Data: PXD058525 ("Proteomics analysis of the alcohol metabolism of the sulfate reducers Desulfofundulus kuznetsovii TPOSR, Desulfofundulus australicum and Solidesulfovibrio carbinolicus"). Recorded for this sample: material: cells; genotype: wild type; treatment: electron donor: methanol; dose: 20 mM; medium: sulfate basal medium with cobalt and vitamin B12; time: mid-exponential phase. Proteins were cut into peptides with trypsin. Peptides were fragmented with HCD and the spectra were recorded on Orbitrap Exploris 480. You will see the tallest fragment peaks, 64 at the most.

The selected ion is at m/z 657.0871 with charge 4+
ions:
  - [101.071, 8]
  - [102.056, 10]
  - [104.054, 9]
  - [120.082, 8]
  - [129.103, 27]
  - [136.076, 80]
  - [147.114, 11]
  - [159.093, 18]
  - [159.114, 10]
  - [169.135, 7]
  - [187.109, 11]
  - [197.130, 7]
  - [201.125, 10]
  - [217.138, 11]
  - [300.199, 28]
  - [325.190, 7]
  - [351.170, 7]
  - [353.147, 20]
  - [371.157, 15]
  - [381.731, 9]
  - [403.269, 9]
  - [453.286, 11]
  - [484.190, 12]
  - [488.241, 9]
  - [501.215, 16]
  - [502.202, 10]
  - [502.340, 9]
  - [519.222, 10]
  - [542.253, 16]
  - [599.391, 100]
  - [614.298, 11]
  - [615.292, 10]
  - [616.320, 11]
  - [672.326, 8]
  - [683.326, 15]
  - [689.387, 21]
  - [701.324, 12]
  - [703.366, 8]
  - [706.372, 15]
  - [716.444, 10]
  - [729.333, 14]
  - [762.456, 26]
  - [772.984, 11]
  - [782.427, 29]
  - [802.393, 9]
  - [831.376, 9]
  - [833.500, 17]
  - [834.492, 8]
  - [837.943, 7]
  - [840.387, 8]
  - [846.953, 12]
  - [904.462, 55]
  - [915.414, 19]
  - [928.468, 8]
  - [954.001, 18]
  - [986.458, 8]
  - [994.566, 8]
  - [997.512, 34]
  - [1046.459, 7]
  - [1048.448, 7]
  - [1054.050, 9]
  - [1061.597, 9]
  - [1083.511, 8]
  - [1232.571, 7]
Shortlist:
#1 QGTTMLSVDEWGMKDLAYPVQKK 0.99
PTMs: none
Formula: C116H185N29O36S2
Theoretical neutral mass: 2624.2978 Da
Bonds covered: 15 of 22
Observed mass: 2624.319 Da
Interpreted peaks:
- 147.114: y1
- 403.269: y3
- 502.340: y4
- 599.391: y5
- 300.199: y5^2
- 762.456: y6
- 381.731: y6^2
- 833.500: y7
- 1061.597: y9
- 689.387: y12^2
- 782.427: y13^2
- 846.953: y14^2
- 904.462: y15^2
- 954.001: y16^2
- 997.512: y17^2
- 1054.050: y18^2
- 519.222: b5
- 840.387: b15^2
- 129.103: y1-H2O
- 837.943: y14-H2O^2
- 371.157: b4-NH3
- 501.215: b5-H2O
- 502.202: b5-NH3
- 614.298: b6-H2O
- 615.292: b6-NH3
- 701.324: b7-H2O
- 831.376: b15-H2O^2
- 101.071: a1
- 159.114: internal-SV-CO
- 169.135: internal-PV-CO
- 187.109: internal-SV
- 197.130: internal-PV
- 201.125: internal-LS
- 325.190: internal-PVQ
- 453.286: internal-PVQK
- 102.056: imm(E)
- 104.054: imm(M)
- 136.076: imm(Y)
- 159.093: imm(W)